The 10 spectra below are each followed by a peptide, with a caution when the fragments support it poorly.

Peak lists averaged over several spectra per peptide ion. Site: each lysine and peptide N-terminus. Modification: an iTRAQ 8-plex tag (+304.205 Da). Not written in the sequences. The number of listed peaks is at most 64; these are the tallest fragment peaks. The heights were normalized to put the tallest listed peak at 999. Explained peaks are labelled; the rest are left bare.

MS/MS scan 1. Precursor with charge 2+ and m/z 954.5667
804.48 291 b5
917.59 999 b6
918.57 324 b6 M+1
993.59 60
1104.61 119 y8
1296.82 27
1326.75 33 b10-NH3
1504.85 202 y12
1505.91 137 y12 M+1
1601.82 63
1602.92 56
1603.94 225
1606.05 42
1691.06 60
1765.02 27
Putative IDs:
1) VITDAIPETVGGK: strong, 90%
Share of listed intensity explained: 79%

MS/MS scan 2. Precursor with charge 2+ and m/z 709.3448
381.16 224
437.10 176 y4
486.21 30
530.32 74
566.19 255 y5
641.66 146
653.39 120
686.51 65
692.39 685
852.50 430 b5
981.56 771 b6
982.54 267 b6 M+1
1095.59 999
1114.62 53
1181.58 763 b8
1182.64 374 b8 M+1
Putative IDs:
1) Q(deam)FAAEEISSM: strong, 90%
Share of listed intensity explained: 56%

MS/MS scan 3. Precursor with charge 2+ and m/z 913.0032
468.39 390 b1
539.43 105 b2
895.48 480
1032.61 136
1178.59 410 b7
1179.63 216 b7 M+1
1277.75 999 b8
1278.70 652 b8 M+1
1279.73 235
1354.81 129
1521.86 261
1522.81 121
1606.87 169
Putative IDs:
1) YAESFEFVPK: strong, 90%
Share of listed intensity explained: 64%
Taxon: Arabidopsis thaliana

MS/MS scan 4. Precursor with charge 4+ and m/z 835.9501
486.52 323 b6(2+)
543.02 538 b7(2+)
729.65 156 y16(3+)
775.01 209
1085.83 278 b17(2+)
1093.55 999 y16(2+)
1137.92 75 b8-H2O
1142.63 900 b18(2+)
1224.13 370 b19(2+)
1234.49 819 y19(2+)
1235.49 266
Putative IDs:
1) LDVNQPIAGNYYPINHGIYLQDSK: weak, 60%

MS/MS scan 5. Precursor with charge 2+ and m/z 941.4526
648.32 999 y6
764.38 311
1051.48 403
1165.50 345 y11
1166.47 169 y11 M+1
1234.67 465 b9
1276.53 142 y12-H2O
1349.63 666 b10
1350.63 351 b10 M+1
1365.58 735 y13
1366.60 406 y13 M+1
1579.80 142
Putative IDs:
1) IVAEDDGDDDASISR: strong, 90%
Share of listed intensity explained: 83%
Taxon: Arabidopsis thaliana

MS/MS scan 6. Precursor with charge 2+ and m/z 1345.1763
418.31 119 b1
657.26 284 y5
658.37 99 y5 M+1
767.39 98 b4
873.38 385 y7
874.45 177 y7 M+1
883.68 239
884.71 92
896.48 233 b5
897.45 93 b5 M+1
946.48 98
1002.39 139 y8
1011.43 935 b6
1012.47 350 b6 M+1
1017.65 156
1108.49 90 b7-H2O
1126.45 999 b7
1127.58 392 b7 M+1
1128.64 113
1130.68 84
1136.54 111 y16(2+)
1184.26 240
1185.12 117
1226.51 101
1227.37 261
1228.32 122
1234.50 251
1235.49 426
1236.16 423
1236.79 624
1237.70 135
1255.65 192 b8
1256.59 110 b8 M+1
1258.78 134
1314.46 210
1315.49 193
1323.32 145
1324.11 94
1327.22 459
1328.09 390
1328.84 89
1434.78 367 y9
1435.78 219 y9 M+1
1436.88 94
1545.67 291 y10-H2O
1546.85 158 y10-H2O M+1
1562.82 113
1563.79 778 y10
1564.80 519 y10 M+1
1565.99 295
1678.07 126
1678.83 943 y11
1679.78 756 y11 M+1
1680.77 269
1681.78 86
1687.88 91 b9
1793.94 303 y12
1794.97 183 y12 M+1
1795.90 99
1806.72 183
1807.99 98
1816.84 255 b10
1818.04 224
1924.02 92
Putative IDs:
1) LTTFEDDEKESEYGYVR: very strong, 99%
Share of listed intensity explained: 58%
Taxon: Arabidopsis thaliana

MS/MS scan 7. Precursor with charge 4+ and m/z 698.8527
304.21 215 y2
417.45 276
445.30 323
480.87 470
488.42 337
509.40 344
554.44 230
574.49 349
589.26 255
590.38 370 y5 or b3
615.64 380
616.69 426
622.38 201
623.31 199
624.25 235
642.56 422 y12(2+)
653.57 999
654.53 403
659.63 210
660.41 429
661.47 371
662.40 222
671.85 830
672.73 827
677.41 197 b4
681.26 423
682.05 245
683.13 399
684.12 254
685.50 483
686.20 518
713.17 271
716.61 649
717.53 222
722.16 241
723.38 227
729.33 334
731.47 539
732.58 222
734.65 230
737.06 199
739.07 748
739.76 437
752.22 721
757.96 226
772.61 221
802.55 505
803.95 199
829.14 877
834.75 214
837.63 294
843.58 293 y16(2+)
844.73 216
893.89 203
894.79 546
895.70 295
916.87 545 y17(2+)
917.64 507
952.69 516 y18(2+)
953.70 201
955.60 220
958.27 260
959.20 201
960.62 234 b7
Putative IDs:
1) DLGSLVAFEDGTSTSYALASAQER: strong, 90%
Share of listed intensity explained: 12%
Taxon: Arabidopsis thaliana

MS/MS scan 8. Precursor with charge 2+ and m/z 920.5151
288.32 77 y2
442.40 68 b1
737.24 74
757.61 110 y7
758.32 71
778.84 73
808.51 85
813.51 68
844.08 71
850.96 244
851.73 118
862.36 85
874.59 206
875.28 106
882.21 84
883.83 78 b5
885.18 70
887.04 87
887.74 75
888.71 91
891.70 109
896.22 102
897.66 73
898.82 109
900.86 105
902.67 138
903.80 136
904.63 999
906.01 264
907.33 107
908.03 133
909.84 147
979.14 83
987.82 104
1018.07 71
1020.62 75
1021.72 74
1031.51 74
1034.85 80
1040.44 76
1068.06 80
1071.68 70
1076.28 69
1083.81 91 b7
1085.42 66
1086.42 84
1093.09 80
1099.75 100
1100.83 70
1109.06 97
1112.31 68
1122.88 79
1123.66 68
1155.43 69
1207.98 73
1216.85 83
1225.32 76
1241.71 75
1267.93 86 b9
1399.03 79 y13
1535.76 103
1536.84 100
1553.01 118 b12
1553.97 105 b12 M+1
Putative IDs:
1) HALEQAEALGIDIR: strong, 90%
Share of listed intensity explained: 12%
Taxon: Arabidopsis thaliana

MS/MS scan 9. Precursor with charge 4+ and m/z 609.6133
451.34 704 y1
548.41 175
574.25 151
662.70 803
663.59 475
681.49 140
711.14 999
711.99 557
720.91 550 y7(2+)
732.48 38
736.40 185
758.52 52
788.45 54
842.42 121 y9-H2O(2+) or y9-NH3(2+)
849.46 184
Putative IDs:
1) SFPVLFDVDKVEK: strong, 90%
Share of listed intensity explained: 27%
Taxon: Arabidopsis thaliana

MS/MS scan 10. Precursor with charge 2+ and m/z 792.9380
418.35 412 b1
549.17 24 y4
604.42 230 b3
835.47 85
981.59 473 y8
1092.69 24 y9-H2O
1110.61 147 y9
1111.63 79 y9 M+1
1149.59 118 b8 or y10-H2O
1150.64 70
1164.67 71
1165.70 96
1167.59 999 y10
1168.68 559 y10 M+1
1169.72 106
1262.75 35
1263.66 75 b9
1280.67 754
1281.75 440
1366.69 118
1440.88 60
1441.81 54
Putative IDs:
1) LGEFSPTINFR: very strong, 99%
Share of listed intensity explained: 62%
Taxon: Arabidopsis thaliana

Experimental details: Source organism: Arabidopsis thaliana. Precursors were fragmented using CID. Fragment m/z values are accurate only to about 0.5.